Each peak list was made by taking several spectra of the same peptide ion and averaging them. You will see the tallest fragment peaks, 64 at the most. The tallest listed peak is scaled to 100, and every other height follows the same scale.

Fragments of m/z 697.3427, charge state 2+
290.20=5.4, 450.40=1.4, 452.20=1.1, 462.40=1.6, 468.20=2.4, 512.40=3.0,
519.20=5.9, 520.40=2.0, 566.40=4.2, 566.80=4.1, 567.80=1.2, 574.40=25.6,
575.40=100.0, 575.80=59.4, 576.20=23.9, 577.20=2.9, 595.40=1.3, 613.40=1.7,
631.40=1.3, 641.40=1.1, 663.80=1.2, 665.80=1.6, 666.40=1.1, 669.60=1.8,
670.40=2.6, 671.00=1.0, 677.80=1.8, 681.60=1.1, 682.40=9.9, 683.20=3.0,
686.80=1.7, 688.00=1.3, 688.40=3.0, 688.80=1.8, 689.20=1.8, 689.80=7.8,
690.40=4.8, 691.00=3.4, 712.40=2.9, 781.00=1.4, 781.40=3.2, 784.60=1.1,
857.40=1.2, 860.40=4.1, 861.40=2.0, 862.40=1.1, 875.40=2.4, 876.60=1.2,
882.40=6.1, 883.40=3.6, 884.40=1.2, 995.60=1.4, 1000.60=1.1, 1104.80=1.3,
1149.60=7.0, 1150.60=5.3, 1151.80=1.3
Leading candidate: LMPGLTVYGGDDR
Reliability: confident
PTMs: none
Chemical formula: C60H96N16O20S
Bonds covered: 6 of 12
Organism: Danio rerio
Order not fixed by the main ion series: L1-M2, P3-L5, G9-D11, D12-R13
Ion assignments: y2 at 290.20; b5 at 512.40; y5 at 519.20; y11-H2O++ at 566.40; y11++ at 575.40; y6 at 682.40; parent-H2O++ at 688.40; b7 at 712.40; y7 at 781.40; b8 at 875.40; b8 isotope at 876.60; y8 at 882.40; y8 isotope at 883.40; y11 at 1149.60; y11 isotope at 1150.60

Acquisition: Sample organism: Danio rerio. Fragmentation was carried out by CID. Low-resolution MS/MS; allow 0.5 m/z on fragment masses.